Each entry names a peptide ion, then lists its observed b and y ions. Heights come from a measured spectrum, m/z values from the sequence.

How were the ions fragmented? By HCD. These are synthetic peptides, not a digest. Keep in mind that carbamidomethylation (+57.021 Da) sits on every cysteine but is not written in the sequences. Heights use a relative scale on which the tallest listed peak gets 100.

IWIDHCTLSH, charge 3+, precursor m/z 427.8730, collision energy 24
156.08 23 y1
243.11 10 y2
300.17 14 b2
377.67 22 y6^2
435.18 21 y7^2
457.24 5 y4
491.72 97 y8^2
584.76 100 y9^2
617.27 10 y5
754.33 6 y6
869.36 17 y7
926.42 6 b7

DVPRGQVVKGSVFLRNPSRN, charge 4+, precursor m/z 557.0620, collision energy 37
133.06 10 y1
215.10 12 b2
327.17 5 b6^2
376.71 2 b7^2
428.74 1 y7^2
458.92 8 y12^3
468.26 2 b4
473.25 11 y4
502.28 5 y8^2
518.80 2 b10^2
525.28 2 b5
546.99 2 b15^3
551.81 4 y9^2
562.31 5 b11^2
585.00 2 b16^3
587.29 8 y5
595.33 10 y10^2
623.84 100 y11^2
653.34 34 b6
671.05 83 y18^3
687.88 73 y12^2
737.42 16 y13^2
752.40 33 b7
786.95 2 y14^2
851.47 13 b8
879.49 4 y16^2

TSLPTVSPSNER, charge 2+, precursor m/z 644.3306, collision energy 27
189.09 5 b2
302.17 2 b3
493.75 100 y9^2
550.29 18 y10^2
599.34 2 b6
602.29 17 y5
689.32 32 y6
788.39 14 y7
889.44 11 y8
986.49 58 y9
1099.57 1 y10

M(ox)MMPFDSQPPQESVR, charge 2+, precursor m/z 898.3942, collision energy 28
175.12 2 y1
279.08 45 b2
361.22 8 y3
410.12 20 b3
693.84 18 y12^2
715.37 10 y6
759.36 20 y13^2
812.43 100 y7
940.48 10 y8
984.36 8 b8
1027.52 18 y9
1142.54 5 y10
1386.66 40 y12
1517.71 8 y13

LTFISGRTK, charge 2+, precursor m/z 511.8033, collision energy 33
147.11 6 y1
215.14 19 b2
331.20 4 y6^2
362.21 5 b3
404.74 19 y7^2
455.26 13 y8^2
461.28 15 y4
548.32 100 y5
661.40 57 y6
808.47 63 y7
909.52 16 y8

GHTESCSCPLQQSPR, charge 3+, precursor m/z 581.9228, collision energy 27
175.12 2 y1
195.09 2 b2
272.17 8 y2
296.14 1 b3
308.16 2 y5^2
336.62 7 b6^2
359.20 16 y3
380.14 11 b7^2
413.23 59 y7^2
425.18 3 b4
460.16 7 b8^2
487.26 30 y4
493.25 8 y8^2
508.68 8 b9^2
512.21 4 b5
565.22 4 b10^2
615.32 52 y5
629.25 1 b11^2
672.24 12 b6
693.28 1 b12^2
728.40 12 y6
759.27 18 b7
825.46 100 y7
919.30 34 b8
985.49 4 y8
1072.52 2 y9
1129.44 5 b10
1257.50 2 b11